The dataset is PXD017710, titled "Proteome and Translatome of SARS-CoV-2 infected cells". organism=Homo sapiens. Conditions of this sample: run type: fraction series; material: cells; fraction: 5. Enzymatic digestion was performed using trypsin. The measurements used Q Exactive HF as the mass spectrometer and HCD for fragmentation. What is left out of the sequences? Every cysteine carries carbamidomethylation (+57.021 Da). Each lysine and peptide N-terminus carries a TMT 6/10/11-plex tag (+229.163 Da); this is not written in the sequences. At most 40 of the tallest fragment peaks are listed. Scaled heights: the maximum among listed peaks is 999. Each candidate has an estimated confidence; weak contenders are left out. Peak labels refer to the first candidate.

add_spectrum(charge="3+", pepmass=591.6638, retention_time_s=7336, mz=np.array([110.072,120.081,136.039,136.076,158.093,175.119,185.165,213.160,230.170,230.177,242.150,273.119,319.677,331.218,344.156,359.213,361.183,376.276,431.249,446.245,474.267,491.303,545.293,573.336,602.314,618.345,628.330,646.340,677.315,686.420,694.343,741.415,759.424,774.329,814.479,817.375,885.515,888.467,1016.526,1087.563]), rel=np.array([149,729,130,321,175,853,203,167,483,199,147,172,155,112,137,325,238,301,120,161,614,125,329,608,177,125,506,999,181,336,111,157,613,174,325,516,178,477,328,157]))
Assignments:
158.093 → y(1)-NH3
175.119 → y(1)
185.165 → int LV-CO
213.160 → int LV
230.170 → tag ion
242.150 → int GAL
273.119 → y(2)-NH3
331.218 → a(1)
344.156 → y(3)-NH3
359.213 → b(1)
361.183 → y(3)
474.267 → y(4)
545.293 → b(2)
573.336 → y(5)
618.345 → a(3)
628.330 → b(3)-H2O
646.340 → b(3)
686.420 → y(6)
741.415 → b(4)-H2O
759.424 → b(4)
814.479 → y(8)
885.515 → y(9)
888.467 → b(5)
1016.526 → b(7)
1087.563 → b(8)
Top hit: EWTLEAGALVLADR
Reliability: 99%
Mods: only the fixed ones | Molecular formula: C77[13C]4H130N19[15N]O24 | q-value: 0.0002 | Protein: DNA replication licensing factor MCM2 (MCM2, P49736) | Protein positions: 568-581 | Taxon: Homo sapiens | Precursor neutral mass: 1771.970 Da | Stretches of unproven order: A12-D13